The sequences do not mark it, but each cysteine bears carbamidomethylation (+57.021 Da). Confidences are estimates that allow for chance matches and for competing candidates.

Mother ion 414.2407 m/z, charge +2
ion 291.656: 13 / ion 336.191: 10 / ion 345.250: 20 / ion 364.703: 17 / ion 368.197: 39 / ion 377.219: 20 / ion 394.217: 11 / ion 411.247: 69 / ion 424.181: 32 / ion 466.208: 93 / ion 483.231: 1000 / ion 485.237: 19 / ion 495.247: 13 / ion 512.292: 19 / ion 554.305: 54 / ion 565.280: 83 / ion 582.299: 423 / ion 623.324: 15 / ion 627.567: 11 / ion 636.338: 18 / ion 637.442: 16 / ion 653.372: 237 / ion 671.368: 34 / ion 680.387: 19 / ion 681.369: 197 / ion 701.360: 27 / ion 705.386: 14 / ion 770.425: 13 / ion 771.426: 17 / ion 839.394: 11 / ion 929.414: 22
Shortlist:
#1 RPNDVVK [0.99]
Mods: none
Formula: C35H62N12O11
Precursor error: +0.9 ppm
Backbone bonds with an ion: 4 of 6
Matched peaks:
- 345.250: y3
- 671.368: y6
- 336.191: y6^2
- 483.231: b4
- 582.299: b5
- 291.656: b5^2
- 681.369: b6
- 653.372: y6-H2O
- 466.208: b4-NH3
- 565.280: b5-NH3
- 554.305: a5

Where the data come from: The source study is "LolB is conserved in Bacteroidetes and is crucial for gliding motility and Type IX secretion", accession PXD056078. The sample originates from Flavobacterium johnsoniae. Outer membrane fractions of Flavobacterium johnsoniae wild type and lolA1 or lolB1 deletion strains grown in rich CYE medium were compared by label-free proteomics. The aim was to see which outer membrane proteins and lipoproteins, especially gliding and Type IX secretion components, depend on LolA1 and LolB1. Membranes pelleted by ultracentrifugation, inner membrane solubilized with N-lauroylsarcosine; FASP trypsin digestion; nanoElute2 60 min gradient, C18 25 cm column; timsTOF Pro PASEF; PEAKS label-free quantification. Digestion of the proteins employed trypsin. Acquired on timsTOF Pro.